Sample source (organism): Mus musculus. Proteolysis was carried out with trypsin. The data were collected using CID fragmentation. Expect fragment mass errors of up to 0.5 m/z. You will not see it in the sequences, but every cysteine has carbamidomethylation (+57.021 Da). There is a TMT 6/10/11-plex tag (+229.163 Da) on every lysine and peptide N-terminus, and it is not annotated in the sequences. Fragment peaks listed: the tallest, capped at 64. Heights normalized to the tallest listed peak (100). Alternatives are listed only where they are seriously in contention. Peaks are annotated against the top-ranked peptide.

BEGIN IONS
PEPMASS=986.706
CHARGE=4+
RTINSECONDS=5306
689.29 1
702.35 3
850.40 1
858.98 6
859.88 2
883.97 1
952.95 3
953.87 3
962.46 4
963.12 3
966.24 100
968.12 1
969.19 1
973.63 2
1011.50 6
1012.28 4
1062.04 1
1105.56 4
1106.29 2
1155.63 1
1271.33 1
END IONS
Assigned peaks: y10 2+ at 702.35, y15 2+ at 963.12, y16 2+ +P at 1011.50, y18 2+ +ST at 1105.56, b17-H2O 2+ at 952.95
Call: GEASVTNDNQSESSVSTPSASFEPDVCENPESK
Confidence: weak
Other candidates: none
Observed mass: 3942.795 Da